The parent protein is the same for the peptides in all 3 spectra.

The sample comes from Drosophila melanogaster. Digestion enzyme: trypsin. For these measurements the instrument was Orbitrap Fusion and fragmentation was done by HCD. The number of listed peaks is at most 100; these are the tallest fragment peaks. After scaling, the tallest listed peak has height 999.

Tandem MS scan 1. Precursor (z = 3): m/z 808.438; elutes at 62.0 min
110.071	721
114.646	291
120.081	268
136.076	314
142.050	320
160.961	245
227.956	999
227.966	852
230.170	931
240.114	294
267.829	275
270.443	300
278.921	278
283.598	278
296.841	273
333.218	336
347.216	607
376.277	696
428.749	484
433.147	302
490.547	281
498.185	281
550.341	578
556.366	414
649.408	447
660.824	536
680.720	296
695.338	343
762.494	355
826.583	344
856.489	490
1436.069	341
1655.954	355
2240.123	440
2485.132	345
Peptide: [TMT6plex]-VQVHYYEDGNVQLVSSK[TMT6plex] [99%]
Fragment ions:
mz,ion
110.07,immonium H
136.08,immonium Y
230.17,intact tag
347.22,b4++
376.28,y1
428.75,b5++
550.34,y3
556.37,b3
649.41,y4
660.82,b9++
762.49,y5
856.49,b5

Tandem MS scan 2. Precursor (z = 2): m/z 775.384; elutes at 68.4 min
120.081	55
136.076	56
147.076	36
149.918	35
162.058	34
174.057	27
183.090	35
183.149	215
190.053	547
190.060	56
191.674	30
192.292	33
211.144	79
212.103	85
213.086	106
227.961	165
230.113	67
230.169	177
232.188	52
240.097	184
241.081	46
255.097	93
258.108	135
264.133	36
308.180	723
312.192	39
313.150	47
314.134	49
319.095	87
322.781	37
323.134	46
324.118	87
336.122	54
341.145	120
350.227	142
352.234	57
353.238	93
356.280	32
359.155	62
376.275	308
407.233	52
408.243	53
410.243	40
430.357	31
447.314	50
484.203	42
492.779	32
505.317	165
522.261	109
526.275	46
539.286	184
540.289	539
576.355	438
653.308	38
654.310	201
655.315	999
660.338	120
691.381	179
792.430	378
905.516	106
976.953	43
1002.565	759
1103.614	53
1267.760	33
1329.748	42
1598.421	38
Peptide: [Acetyl]-M[Oxidation]EQTPITDAEK[TMT6plex] [99%]
Fragment ions:
mz,ion
162.06,a1
190.05,b1
230.17,intact tag
255.10,b2-CH4SO
312.19,TPI internal
319.10,b2
341.15,EQT-H2O internal
359.16,EQT internal
376.28,y1
484.20,b4-CH4SO
492.78,y7-H2O++
505.32,y2
576.36,y3
691.38,y4
792.43,y5
905.52,y6
1002.57,y7
1103.61,y8

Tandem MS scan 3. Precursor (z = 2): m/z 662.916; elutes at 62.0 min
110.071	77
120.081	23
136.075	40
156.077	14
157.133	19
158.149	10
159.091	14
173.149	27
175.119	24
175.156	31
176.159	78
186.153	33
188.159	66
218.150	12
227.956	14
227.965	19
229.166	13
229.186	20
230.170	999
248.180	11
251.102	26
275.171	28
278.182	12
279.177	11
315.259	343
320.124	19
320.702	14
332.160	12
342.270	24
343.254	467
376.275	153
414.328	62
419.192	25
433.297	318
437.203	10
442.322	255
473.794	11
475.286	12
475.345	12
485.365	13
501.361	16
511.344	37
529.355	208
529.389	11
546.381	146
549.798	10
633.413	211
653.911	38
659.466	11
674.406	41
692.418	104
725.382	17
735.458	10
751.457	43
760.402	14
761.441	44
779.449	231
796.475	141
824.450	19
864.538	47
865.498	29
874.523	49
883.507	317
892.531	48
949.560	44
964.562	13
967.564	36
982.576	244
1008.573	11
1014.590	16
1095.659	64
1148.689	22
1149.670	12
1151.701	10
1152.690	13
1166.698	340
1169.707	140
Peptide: [TMT6plex]-IVSYSIGK[TMT6plex] [99%]
Fragment ions:
mz,ion
136.08,immonium Y
230.17,intact tag
251.10,SY internal
315.26,a1
343.25,b1
376.28,y1
414.33,a2
433.30,y2
437.20,VSYS internal
442.32,b2
501.36,a3
511.34,b3-H2O
529.36,b3
546.38,y3
633.41,y4
653.91,precursor-H2O++
674.41,b4-H2O
692.42,b4
751.46,a5
761.44,b5-H2O
779.45,b5
796.48,y5
864.54,a6
865.50,y6-H2O
874.52,b6-H2O
883.51,y6
892.53,b6
949.56,b7
964.56,y7-H2O
982.58,y7

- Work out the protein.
  F-actin-capping protein subunit alpha (cpa, Q9W2N0).

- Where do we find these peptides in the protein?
  MEQTPITDAEK (1-11), VQVHYYEDGNVQLVSSK (194-210), IVSYSIGK (274-281).

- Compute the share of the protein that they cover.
  The sequence coverage is 36 of 286 residues, equal to 13%.